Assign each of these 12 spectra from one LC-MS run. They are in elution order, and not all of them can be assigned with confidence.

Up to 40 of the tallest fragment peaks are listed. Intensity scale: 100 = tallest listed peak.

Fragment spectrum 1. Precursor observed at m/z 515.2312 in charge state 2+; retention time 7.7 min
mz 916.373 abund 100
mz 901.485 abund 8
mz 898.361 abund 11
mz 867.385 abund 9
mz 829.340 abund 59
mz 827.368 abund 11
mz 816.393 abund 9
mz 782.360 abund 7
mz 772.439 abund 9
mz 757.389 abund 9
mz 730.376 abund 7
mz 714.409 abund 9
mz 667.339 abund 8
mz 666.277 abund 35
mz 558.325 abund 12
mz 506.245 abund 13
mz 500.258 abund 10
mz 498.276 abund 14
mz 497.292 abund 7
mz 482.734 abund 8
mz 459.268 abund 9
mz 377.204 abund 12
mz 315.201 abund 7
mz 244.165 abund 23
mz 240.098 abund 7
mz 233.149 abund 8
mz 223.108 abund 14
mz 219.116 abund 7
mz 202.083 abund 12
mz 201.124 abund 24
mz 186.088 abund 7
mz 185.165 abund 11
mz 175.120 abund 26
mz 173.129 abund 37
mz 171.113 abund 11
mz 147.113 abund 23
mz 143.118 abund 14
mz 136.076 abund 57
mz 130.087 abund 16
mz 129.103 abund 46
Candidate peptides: {"ISYC[Carbamidomethyl]ETEK": "almost certain"}
Theoretical neutral mass: 1028.4485 Da | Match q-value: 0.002 | From protein: Transmembrane 9 superfamily member (Tm9sf2, A0A2B4RIM7) | Protein positions: 32-39
Labelled peaks:
mz 916.373 abund 100 y7
mz 901.485 abund 8 ?
mz 898.361 abund 11 y7-H2O
mz 867.385 abund 9 ?
mz 829.340 abund 59 y6
mz 827.368 abund 11 ?
mz 816.393 abund 9 ?
mz 782.360 abund 7 ?
mz 772.439 abund 9 ?
mz 757.389 abund 9 ?
mz 730.376 abund 7 ?
mz 714.409 abund 9 ?
mz 667.339 abund 8 ?
mz 666.277 abund 35 y5
mz 558.325 abund 12 ?
mz 506.245 abund 13 y4
mz 500.258 abund 10 ?
mz 498.276 abund 14 ?
mz 497.292 abund 7 ?
mz 482.734 abund 8 ?
mz 459.268 abund 9 ?
mz 377.204 abund 12 y3
mz 315.201 abund 7 ?
mz 244.165 abund 23 ?
mz 240.098 abund 7 ?
mz 233.149 abund 8 ?
mz 223.108 abund 14 ?
mz 219.116 abund 7 ?
mz 202.083 abund 12 ?
mz 201.124 abund 24 b2
mz 186.088 abund 7 ?
mz 185.165 abund 11 ?
mz 175.120 abund 26 ?
mz 173.129 abund 37 a2
mz 171.113 abund 11 ?
mz 147.113 abund 23 y1
mz 143.118 abund 14 ?
mz 136.076 abund 57 immonium Y
mz 130.087 abund 16 y1-NH3
mz 129.103 abund 46 y1-H2O

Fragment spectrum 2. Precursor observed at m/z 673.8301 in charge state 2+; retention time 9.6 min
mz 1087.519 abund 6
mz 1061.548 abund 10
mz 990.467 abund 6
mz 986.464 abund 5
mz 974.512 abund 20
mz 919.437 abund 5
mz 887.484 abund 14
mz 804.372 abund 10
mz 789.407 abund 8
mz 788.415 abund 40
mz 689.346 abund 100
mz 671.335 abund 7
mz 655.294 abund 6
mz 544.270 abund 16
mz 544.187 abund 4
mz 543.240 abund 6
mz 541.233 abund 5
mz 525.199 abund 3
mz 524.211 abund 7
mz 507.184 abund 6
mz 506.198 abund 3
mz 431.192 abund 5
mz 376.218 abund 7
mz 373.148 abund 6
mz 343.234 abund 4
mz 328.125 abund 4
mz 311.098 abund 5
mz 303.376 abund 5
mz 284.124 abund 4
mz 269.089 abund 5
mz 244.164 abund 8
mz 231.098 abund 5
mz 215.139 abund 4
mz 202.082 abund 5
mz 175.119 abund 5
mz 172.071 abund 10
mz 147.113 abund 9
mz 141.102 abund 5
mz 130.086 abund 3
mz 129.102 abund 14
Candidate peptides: {"GNNSSVVPTDTQK": "almost certain"}
Theoretical neutral mass: 1345.6474 Da | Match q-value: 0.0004
Labelled peaks:
mz 1087.519 abund 6 ?
mz 1061.548 abund 10 y10
mz 990.467 abund 6 ?
mz 986.464 abund 5 ?
mz 974.512 abund 20 y9
mz 919.437 abund 5 ?
mz 887.484 abund 14 y8
mz 804.372 abund 10 ?
mz 789.407 abund 8 ?
mz 788.415 abund 40 y7
mz 689.346 abund 100 y6
mz 671.335 abund 7 y6-H2O
mz 655.294 abund 6 ?
mz 544.270 abund 16 ?
mz 544.187 abund 4 ?
mz 543.240 abund 6 PTDTQ internal
mz 541.233 abund 5 b6-H2O
mz 525.199 abund 3 ?
mz 524.211 abund 7 ?
mz 507.184 abund 6 ?
mz 506.198 abund 3 ?
mz 431.192 abund 5 ?
mz 376.218 abund 7 y3
mz 373.148 abund 6 b4
mz 343.234 abund 4 ?
mz 328.125 abund 4 ?
mz 311.098 abund 5 ?
mz 303.376 abund 5 ?
mz 284.124 abund 4 ?
mz 269.089 abund 5 b3-NH3
mz 244.164 abund 8 ?
mz 231.098 abund 5 ?
mz 215.139 abund 4 ?
mz 202.082 abund 5 NS internal
mz 175.119 abund 5 ?
mz 172.071 abund 10 b2
mz 147.113 abund 9 y1
mz 141.102 abund 5 ?
mz 130.086 abund 3 y1-NH3
mz 129.102 abund 14 y1-H2O

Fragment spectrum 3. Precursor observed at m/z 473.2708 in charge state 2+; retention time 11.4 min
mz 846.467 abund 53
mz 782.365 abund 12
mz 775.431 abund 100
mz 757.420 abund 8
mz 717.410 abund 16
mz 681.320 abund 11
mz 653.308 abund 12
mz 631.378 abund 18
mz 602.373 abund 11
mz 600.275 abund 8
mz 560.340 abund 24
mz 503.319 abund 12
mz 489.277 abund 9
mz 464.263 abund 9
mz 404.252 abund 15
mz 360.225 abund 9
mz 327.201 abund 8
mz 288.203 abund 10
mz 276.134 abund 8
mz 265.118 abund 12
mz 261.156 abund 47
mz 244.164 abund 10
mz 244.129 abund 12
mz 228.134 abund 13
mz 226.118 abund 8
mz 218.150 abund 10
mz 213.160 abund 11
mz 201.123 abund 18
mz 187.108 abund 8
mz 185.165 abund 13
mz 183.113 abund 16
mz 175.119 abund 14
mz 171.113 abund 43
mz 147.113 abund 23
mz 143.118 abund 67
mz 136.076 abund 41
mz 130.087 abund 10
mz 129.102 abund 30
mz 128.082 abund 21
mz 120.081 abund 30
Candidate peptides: {"VAGSAGVGSLK": "almost certain"}
Theoretical neutral mass: 944.5291 Da | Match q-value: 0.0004
Labelled peaks:
mz 846.467 abund 53 y10
mz 782.365 abund 12 ?
mz 775.431 abund 100 y9
mz 757.420 abund 8 y9-H2O
mz 717.410 abund 16 ?
mz 681.320 abund 11 ?
mz 653.308 abund 12 ?
mz 631.378 abund 18 y7
mz 602.373 abund 11 ?
mz 600.275 abund 8 ?
mz 560.340 abund 24 y6
mz 503.319 abund 12 y5
mz 489.277 abund 9 ?
mz 464.263 abund 9 precursor-H2O^2
mz 404.252 abund 15 y4
mz 360.225 abund 9 ?
mz 327.201 abund 8 ?
mz 288.203 abund 10 ?
mz 276.134 abund 8 ?
mz 265.118 abund 12 ?
mz 261.156 abund 47 ?
mz 244.164 abund 10 ?
mz 244.129 abund 12 VGS internal
mz 228.134 abund 13 b3
mz 226.118 abund 8 VGS-H2O internal
mz 218.150 abund 10 ?
mz 213.160 abund 11 ?
mz 201.123 abund 18 SL internal
mz 187.108 abund 8 ?
mz 185.165 abund 13 ?
mz 183.113 abund 16 SL-H2O internal
mz 175.119 abund 14 ?
mz 171.113 abund 43 b2
mz 147.113 abund 23 y1
mz 143.118 abund 67 a2
mz 136.076 abund 41 ?
mz 130.087 abund 10 y1-NH3
mz 129.102 abund 30 y1-H2O
mz 128.082 abund 21 ?
mz 120.081 abund 30 ?

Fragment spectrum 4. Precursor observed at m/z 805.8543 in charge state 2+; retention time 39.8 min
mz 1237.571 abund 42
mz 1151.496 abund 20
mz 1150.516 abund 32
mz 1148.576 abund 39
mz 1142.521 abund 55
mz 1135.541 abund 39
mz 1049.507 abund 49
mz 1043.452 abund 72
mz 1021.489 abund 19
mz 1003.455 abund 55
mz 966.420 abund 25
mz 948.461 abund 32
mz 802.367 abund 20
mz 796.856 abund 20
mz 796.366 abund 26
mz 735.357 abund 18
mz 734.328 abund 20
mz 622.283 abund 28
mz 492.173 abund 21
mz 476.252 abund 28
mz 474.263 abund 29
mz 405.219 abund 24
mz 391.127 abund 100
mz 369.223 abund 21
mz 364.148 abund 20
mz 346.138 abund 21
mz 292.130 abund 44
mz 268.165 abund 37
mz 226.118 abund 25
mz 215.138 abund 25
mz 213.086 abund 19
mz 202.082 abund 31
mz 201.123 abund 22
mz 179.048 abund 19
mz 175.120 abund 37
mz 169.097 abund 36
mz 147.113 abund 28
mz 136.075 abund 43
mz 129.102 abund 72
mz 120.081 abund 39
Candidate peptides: {"LGEC[Carbamidomethyl]FGGSGNNDNLR picked at isotope +1": "highly likely"}
Theoretical neutral mass: 1608.6951 Da | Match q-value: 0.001
Labelled peaks:
mz 1237.571 abund 42 ?
mz 1151.496 abund 20 ?
mz 1150.516 abund 32 y11
mz 1148.576 abund 39 ?
mz 1142.521 abund 55 ?
mz 1135.541 abund 39 ?
mz 1049.507 abund 49 ?
mz 1043.452 abund 72 ?
mz 1021.489 abund 19 ?
mz 1003.455 abund 55 y10
mz 966.420 abund 25 ?
mz 948.461 abund 32 ?
mz 802.367 abund 20 y7
mz 796.856 abund 20 precursor-NH3^2
mz 796.366 abund 26 ?
mz 735.357 abund 18 ?
mz 734.328 abund 20 ?
mz 622.283 abund 28 ?
mz 492.173 abund 21 ?
mz 476.252 abund 28 ?
mz 474.263 abund 29 ?
mz 405.219 abund 24 ?
mz 391.127 abund 100 ?
mz 369.223 abund 21 ?
mz 364.148 abund 20 ?
mz 346.138 abund 21 ?
mz 292.130 abund 44 ?
mz 268.165 abund 37 ?
mz 226.118 abund 25 ?
mz 215.138 abund 25 ?
mz 213.086 abund 19 ?
mz 202.082 abund 31 ?
mz 201.123 abund 22 ?
mz 179.048 abund 19 ?
mz 175.120 abund 37 y1
mz 169.097 abund 36 ?
mz 147.113 abund 28 ?
mz 136.075 abund 43 ?
mz 129.102 abund 72 ?
mz 120.081 abund 39 immonium F

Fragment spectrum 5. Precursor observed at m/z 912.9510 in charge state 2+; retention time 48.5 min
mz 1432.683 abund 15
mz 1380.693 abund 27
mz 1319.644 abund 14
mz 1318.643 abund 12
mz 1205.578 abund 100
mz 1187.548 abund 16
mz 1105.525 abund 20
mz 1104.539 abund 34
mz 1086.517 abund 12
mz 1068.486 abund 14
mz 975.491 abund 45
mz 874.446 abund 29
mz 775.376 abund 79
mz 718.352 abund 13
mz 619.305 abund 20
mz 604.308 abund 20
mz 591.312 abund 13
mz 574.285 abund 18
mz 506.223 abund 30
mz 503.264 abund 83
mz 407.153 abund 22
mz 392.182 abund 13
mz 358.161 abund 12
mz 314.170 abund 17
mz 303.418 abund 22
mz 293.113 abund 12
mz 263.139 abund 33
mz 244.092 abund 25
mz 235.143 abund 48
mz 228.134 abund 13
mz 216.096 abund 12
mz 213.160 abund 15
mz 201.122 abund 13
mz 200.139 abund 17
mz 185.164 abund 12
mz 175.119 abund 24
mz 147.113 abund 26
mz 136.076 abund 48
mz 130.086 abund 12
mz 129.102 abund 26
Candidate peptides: {"VYENITETVGNTPC[Carbamidomethyl]VK picked at isotope +1": "almost certain"}
Theoretical neutral mass: 1822.8771 Da | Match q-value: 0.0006
Labelled peaks:
mz 1432.683 abund 15 y13
mz 1380.693 abund 27 ?
mz 1319.644 abund 14 y12 isotope
mz 1318.643 abund 12 y12
mz 1205.578 abund 100 y11
mz 1187.548 abund 16 ?
mz 1105.525 abund 20 ?
mz 1104.539 abund 34 y10
mz 1086.517 abund 12 y10-H2O
mz 1068.486 abund 14 ?
mz 975.491 abund 45 y9
mz 874.446 abund 29 y8
mz 775.376 abund 79 y7
mz 718.352 abund 13 y6
mz 619.305 abund 20 b5
mz 604.308 abund 20 y5
mz 591.312 abund 13 a5
mz 574.285 abund 18 ?
mz 506.223 abund 30 b4
mz 503.264 abund 83 y4
mz 407.153 abund 22 YEN internal
mz 392.182 abund 13 b3
mz 358.161 abund 12 ?
mz 314.170 abund 17 ?
mz 303.418 abund 22 ?
mz 293.113 abund 12 YE internal
mz 263.139 abund 33 b2
mz 244.092 abund 25 EN internal
mz 235.143 abund 48 a2
mz 228.134 abund 13 NI internal
mz 216.096 abund 12 NT internal
mz 213.160 abund 15 ?
mz 201.122 abund 13 TV internal
mz 200.139 abund 17 NI-CO internal
mz 185.164 abund 12 ?
mz 175.119 abund 24 ?
mz 147.113 abund 26 y1
mz 136.076 abund 48 immonium Y
mz 130.086 abund 12 y1-NH3
mz 129.102 abund 26 y1-H2O

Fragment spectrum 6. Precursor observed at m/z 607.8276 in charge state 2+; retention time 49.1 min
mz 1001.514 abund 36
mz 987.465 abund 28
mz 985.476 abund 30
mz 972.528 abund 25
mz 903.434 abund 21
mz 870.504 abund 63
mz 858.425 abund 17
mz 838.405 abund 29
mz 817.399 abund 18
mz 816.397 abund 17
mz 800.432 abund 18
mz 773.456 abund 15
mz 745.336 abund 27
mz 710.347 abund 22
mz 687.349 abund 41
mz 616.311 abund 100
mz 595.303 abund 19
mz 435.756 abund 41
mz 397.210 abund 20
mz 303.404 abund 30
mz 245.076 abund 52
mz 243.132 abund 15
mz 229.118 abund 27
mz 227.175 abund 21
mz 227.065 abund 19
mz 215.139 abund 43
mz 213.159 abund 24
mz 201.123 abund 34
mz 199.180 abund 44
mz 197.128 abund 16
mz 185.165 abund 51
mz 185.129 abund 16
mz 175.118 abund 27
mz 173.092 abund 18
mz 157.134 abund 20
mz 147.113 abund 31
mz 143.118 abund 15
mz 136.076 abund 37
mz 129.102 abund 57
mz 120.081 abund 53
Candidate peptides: {"LIELGPEEGEK picked at isotope +1": "more likely than not"}
Labelled peaks:
mz 1001.514 abund 36 ?
mz 987.465 abund 28 y9
mz 985.476 abund 30 ?
mz 972.528 abund 25 ?
mz 903.434 abund 21 ?
mz 870.504 abund 63 ?
mz 858.425 abund 17 y8
mz 838.405 abund 29 ?
mz 817.399 abund 18 ?
mz 816.397 abund 17 ?
mz 800.432 abund 18 ?
mz 773.456 abund 15 ?
mz 745.336 abund 27 y7
mz 710.347 abund 22 ?
mz 687.349 abund 41 ?
mz 616.311 abund 100 ?
mz 595.303 abund 19 ?
mz 435.756 abund 41 ?
mz 397.210 abund 20 ?
mz 303.404 abund 30 ?
mz 245.076 abund 52 ?
mz 243.132 abund 15 ?
mz 229.118 abund 27 ?
mz 227.175 abund 21 b2
mz 227.065 abund 19 ?
mz 215.139 abund 43 ?
mz 213.159 abund 24 ?
mz 201.123 abund 34 ?
mz 199.180 abund 44 a2
mz 197.128 abund 16 ?
mz 185.165 abund 51 ?
mz 185.129 abund 16 ?
mz 175.118 abund 27 ?
mz 173.092 abund 18 ?
mz 157.134 abund 20 ?
mz 147.113 abund 31 y1
mz 143.118 abund 15 ?
mz 136.076 abund 37 ?
mz 129.102 abund 57 y1-H2O
mz 120.081 abund 53 ?

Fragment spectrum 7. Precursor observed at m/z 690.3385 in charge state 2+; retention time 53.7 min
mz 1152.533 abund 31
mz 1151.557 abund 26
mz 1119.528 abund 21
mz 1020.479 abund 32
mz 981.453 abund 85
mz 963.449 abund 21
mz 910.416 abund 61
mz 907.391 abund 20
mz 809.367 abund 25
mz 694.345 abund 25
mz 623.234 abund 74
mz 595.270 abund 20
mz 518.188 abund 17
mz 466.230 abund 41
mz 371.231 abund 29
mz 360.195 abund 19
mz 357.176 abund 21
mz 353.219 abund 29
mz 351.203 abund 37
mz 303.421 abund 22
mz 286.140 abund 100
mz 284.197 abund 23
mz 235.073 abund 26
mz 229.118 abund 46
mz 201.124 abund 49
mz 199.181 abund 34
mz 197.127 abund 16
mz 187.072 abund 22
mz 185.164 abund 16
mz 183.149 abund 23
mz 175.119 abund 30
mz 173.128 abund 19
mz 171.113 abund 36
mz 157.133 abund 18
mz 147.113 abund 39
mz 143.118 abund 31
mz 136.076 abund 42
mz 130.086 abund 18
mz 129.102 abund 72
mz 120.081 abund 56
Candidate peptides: {"LDGLATDVEN[Deamidated]GFK": "almost certain"}
Theoretical neutral mass: 1378.6616 Da | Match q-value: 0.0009
Labelled peaks:
mz 1152.533 abund 31 ?
mz 1151.557 abund 26 y11
mz 1119.528 abund 21 ?
mz 1020.479 abund 32 ?
mz 981.453 abund 85 y9
mz 963.449 abund 21 y9-H2O
mz 910.416 abund 61 y8
mz 907.391 abund 20 ?
mz 809.367 abund 25 y7
mz 694.345 abund 25 y6
mz 623.234 abund 74 ?
mz 595.270 abund 20 y5
mz 518.188 abund 17 ?
mz 466.230 abund 41 y4
mz 371.231 abund 29 ?
mz 360.195 abund 19 ?
mz 357.176 abund 21 DGLA internal
mz 353.219 abund 29 ?
mz 351.203 abund 37 y3
mz 303.421 abund 22 ?
mz 286.140 abund 100 b3
mz 284.197 abund 23 ?
mz 235.073 abund 26 ?
mz 229.118 abund 46 b2
mz 201.124 abund 49 a2
mz 199.181 abund 34 ?
mz 197.127 abund 16 ?
mz 187.072 abund 22 ?
mz 185.164 abund 16 ?
mz 183.149 abund 23 ?
mz 175.119 abund 30 ?
mz 173.128 abund 19 ?
mz 171.113 abund 36 GL internal
mz 157.133 abund 18 ?
mz 147.113 abund 39 y1
mz 143.118 abund 31 GL-CO internal
mz 136.076 abund 42 ?
mz 130.086 abund 18 y1-NH3
mz 129.102 abund 72 y1-H2O
mz 120.081 abund 56 immonium F

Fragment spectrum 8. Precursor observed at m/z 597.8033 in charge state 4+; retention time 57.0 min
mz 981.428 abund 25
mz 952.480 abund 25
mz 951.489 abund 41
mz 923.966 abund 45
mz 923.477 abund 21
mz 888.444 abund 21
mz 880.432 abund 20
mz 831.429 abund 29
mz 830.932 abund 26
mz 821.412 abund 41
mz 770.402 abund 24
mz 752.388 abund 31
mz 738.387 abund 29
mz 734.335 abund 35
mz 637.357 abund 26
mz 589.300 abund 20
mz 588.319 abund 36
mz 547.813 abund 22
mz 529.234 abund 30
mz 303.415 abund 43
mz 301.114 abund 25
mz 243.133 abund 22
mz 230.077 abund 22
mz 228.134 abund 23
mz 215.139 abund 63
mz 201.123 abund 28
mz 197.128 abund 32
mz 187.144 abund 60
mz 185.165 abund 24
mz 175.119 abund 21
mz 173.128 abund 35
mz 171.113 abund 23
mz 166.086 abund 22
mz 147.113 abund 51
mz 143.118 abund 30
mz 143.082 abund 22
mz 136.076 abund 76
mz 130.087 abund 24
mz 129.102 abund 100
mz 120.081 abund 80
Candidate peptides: {"AANDAVAN[Deamidated]GQSDVVKERDDAITK": "more likely than not", "AANDAVANGQSDVVKERDDAITK picked at isotope +1": "less likely"}
Labelled peaks (first sequence):
mz 981.428 abund 25 ?
mz 952.480 abund 25 ?
mz 951.489 abund 41 ?
mz 923.966 abund 45 y17^2
mz 923.477 abund 21 ?
mz 888.444 abund 21 y16^2
mz 880.432 abund 20 ?
mz 831.429 abund 29 y15^2 isotope
mz 830.932 abund 26 y15^2
mz 821.412 abund 41 ?
mz 770.402 abund 24 ?
mz 752.388 abund 31 ?
mz 738.387 abund 29 y13^2
mz 734.335 abund 35 ?
mz 637.357 abund 26 y11^2
mz 589.300 abund 20 ?
mz 588.319 abund 36 ?
mz 547.813 abund 22 ?
mz 529.234 abund 30 ?
mz 303.415 abund 43 ?
mz 301.114 abund 25 ?
mz 243.133 abund 22 ?
mz 230.077 abund 22 ?
mz 228.134 abund 23 ?
mz 215.139 abund 63 ?
mz 201.123 abund 28 ?
mz 197.128 abund 32 ?
mz 187.144 abund 60 ?
mz 185.165 abund 24 ?
mz 175.119 abund 21 ?
mz 173.128 abund 35 ?
mz 171.113 abund 23 ?
mz 166.086 abund 22 ?
mz 147.113 abund 51 y1
mz 143.118 abund 30 ?
mz 143.082 abund 22 b2
mz 136.076 abund 76 ?
mz 130.087 abund 24 y1-NH3
mz 129.102 abund 100 y1-H2O
mz 120.081 abund 80 ?

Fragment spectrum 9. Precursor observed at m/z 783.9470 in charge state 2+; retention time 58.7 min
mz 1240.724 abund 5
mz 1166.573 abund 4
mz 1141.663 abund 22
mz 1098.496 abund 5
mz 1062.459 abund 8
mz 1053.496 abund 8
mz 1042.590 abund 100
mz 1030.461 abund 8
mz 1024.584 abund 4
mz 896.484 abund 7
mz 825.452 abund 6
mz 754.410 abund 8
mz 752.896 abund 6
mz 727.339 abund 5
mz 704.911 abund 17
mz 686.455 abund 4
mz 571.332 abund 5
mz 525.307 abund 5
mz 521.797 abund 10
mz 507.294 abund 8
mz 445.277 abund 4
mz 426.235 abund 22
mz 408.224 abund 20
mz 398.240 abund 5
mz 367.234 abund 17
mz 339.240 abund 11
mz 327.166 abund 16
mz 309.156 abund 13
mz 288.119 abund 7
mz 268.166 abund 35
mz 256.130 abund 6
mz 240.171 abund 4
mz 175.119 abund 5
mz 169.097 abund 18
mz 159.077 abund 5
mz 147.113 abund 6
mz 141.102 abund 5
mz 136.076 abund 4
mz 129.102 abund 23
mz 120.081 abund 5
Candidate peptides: {"SAPAVVPSGDKIGVAAK": "almost certain"}
Theoretical neutral mass: 1565.8777 Da | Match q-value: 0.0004
Labelled peaks:
mz 1240.724 abund 5 y13
mz 1166.573 abund 4 ?
mz 1141.663 abund 22 y12
mz 1098.496 abund 5 ?
mz 1062.459 abund 8 ?
mz 1053.496 abund 8 ?
mz 1042.590 abund 100 y11
mz 1030.461 abund 8 ?
mz 1024.584 abund 4 y11-H2O
mz 896.484 abund 7 ?
mz 825.452 abund 6 ?
mz 754.410 abund 8 ?
mz 752.896 abund 6 ?
mz 727.339 abund 5 ?
mz 704.911 abund 17 y15^2
mz 686.455 abund 4 y7
mz 571.332 abund 5 y12^2
mz 525.307 abund 5 b6
mz 521.797 abund 10 y11^2
mz 507.294 abund 8 b6-H2O
mz 445.277 abund 4 y5
mz 426.235 abund 22 b5
mz 408.224 abund 20 b5-H2O
mz 398.240 abund 5 a5
mz 367.234 abund 17 PAVV internal
mz 339.240 abund 11 ?
mz 327.166 abund 16 b4
mz 309.156 abund 13 b4-H2O
mz 288.119 abund 7 ?
mz 268.166 abund 35 PAV internal
mz 256.130 abund 6 b3
mz 240.171 abund 4 ?
mz 175.119 abund 5 ?
mz 169.097 abund 18 AP internal
mz 159.077 abund 5 b2
mz 147.113 abund 6 y1
mz 141.102 abund 5 AP-CO internal
mz 136.076 abund 4 ?
mz 129.102 abund 23 y1-H2O
mz 120.081 abund 5 ?

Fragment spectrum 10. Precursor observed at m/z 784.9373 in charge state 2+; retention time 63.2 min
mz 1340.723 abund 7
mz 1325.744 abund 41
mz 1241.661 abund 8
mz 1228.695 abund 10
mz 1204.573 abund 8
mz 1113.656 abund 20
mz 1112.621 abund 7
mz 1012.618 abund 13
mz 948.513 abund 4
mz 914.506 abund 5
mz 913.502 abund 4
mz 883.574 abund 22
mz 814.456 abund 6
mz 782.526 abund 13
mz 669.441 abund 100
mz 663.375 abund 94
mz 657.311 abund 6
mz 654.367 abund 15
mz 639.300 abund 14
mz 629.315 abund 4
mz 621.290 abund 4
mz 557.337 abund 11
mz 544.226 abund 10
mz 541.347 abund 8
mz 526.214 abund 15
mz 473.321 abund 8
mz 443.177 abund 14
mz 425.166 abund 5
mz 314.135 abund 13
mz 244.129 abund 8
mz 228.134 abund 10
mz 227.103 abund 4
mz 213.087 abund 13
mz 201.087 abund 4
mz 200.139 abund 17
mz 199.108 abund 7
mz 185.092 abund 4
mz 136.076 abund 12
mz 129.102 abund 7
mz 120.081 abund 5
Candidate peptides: unknown

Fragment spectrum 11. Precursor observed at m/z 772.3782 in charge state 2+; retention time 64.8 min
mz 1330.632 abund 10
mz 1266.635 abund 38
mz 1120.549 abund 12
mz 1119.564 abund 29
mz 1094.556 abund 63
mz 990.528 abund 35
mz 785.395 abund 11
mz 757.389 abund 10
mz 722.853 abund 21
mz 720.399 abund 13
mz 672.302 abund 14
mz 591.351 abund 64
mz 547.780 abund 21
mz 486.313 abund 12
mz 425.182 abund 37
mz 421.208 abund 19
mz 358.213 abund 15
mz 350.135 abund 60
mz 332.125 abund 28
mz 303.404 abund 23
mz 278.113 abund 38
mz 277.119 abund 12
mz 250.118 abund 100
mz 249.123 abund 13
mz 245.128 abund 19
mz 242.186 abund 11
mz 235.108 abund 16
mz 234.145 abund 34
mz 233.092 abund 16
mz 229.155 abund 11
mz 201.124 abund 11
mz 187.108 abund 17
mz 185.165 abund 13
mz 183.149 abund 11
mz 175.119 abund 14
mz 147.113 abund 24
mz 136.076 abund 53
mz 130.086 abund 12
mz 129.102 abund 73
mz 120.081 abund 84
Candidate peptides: {"FSDVPC[Carbamidomethyl]TIEAIYK picked at isotope +1": "more likely than not"}
Labelled peaks:
mz 1330.632 abund 10 ?
mz 1266.635 abund 38 ?
mz 1120.549 abund 12 ?
mz 1119.564 abund 29 ?
mz 1094.556 abund 63 y9
mz 990.528 abund 35 ?
mz 785.395 abund 11 ?
mz 757.389 abund 10 ?
mz 722.853 abund 21 ?
mz 720.399 abund 13 ?
mz 672.302 abund 14 PC[Carbamidomethyl]TIEA internal
mz 591.351 abund 64 ?
mz 547.780 abund 21 y9^2
mz 486.313 abund 12 ?
mz 425.182 abund 37 ?
mz 421.208 abund 19 ?
mz 358.213 abund 15 ?
mz 350.135 abund 60 b3
mz 332.125 abund 28 b3-H2O
mz 303.404 abund 23 ?
mz 278.113 abund 38 ?
mz 277.119 abund 12 ?
mz 250.118 abund 100 ?
mz 249.123 abund 13 ?
mz 245.128 abund 19 ?
mz 242.186 abund 11 ?
mz 235.108 abund 16 b2
mz 234.145 abund 34 ?
mz 233.092 abund 16 ?
mz 229.155 abund 11 ?
mz 201.124 abund 11 ?
mz 187.108 abund 17 ?
mz 185.165 abund 13 ?
mz 183.149 abund 11 ?
mz 175.119 abund 14 ?
mz 147.113 abund 24 y1
mz 136.076 abund 53 immonium Y
mz 130.086 abund 12 y1-NH3
mz 129.102 abund 73 y1-H2O
mz 120.081 abund 84 immonium F

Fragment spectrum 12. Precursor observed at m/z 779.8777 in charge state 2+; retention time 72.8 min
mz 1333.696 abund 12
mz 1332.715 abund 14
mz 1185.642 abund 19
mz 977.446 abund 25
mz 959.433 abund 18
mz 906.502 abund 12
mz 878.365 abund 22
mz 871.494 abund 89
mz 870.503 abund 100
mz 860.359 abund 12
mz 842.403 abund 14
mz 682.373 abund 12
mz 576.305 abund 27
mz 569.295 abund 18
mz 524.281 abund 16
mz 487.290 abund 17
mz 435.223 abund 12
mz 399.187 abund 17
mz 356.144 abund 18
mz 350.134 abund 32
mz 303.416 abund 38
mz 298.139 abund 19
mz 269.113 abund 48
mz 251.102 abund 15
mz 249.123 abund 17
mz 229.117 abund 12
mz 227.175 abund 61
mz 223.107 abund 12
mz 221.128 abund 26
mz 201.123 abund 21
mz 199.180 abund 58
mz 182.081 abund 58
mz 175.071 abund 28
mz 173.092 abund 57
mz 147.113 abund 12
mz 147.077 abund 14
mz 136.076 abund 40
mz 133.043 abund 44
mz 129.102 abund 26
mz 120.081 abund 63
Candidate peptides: {"TFC[Carbamidomethyl]PAETAVLLSSY": "highly likely"}
Theoretical neutral mass: 1557.7385 Da | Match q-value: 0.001 | From protein: Radixin (RDX, A0A2B4SZL5) | Protein positions: 115-128
Labelled peaks:
mz 1333.696 abund 12 ?
mz 1332.715 abund 14 ?
mz 1185.642 abund 19 ?
mz 977.446 abund 25 b9
mz 959.433 abund 18 b9-H2O
mz 906.502 abund 12 ?
mz 878.365 abund 22 b8
mz 871.494 abund 89 ?
mz 870.503 abund 100 ?
mz 860.359 abund 12 b8-H2O
mz 842.403 abund 14 ?
mz 682.373 abund 12 ?
mz 576.305 abund 27 ?
mz 569.295 abund 18 PAETAV internal
mz 524.281 abund 16 ?
mz 487.290 abund 17 ?
mz 435.223 abund 12 ?
mz 399.187 abund 17 PAET internal
mz 356.144 abund 18 y3
mz 350.134 abund 32 ?
mz 303.416 abund 38 ?
mz 298.139 abund 19 PAE internal
mz 269.113 abund 48 y2
mz 251.102 abund 15 y2-H2O
mz 249.123 abund 17 b2
mz 229.117 abund 12 ?
mz 227.175 abund 61 ?
mz 223.107 abund 12 ?
mz 221.128 abund 26 a2
mz 201.123 abund 21 ?
mz 199.180 abund 58 ?
mz 182.081 abund 58 y1
mz 175.071 abund 28 ?
mz 173.092 abund 57 ?
mz 147.113 abund 12 ?
mz 147.077 abund 14 ?
mz 136.076 abund 40 immonium Y
mz 133.043 abund 44 immonium C(cam)
mz 129.102 abund 26 ?
mz 120.081 abund 63 immonium F

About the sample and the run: Protease: trypsin. The peptide ions were fragmented by HCD.